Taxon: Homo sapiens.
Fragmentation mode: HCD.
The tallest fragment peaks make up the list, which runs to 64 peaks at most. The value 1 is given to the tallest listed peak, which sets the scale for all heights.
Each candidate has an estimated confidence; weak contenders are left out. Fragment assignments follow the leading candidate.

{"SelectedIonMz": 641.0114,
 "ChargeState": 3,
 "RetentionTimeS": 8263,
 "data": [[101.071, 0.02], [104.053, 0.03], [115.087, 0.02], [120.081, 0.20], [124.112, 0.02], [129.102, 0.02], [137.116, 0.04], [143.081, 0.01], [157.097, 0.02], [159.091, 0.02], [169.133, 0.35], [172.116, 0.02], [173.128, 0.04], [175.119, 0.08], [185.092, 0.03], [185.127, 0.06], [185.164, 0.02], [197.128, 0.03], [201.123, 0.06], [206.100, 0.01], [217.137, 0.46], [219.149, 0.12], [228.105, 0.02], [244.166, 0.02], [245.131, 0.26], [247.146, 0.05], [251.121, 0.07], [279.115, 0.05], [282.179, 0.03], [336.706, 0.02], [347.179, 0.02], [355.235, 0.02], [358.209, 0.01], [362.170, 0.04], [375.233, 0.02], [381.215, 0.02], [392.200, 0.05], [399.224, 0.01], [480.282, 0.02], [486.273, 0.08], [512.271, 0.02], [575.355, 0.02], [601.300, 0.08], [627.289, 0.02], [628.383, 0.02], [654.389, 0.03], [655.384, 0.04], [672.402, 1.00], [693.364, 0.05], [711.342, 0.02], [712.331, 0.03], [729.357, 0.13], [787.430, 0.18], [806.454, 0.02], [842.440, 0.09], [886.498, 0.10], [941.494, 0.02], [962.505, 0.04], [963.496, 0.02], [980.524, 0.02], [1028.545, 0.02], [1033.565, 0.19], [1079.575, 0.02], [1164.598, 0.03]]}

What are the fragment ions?
175.119 = y1 +R; 375.233 = y3 +TV; 575.355 = y5 +SL; 672.402 = y6 +P; 336.706 = y6++; 787.430 = y7 +D; 886.498 = y8 +V; 1033.565 = y9 +F; 1164.598 = y10 +M; 358.209 = y3-NH3; 654.389 = y6-H2O; 806.454 = y14-H2O++; 101.071 = a1; 157.097 = int PS-CO; 169.133 = int VP-CO; 173.128 = int SL-CO; 185.092 = int PS; 197.128 = int VP; 201.123 = int SL; 217.137 = int IM-CO; 219.149 = int FV-CO; 245.131 = int IM; 247.146 = int FV; 251.121 = int MF-CO; 279.115 = int MF; 362.170 = int FVD; 392.200 = int IMF; 399.224 = int PSLT; 104.053 = imm. M; 120.081 = imm. F

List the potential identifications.
QYVPRIMFVDPSLTVR
Assignment confidence: 0.90

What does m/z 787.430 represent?
At m/z 787.430: y7, corresponding to the last 7 residues (DPSLTVR), charge 1+.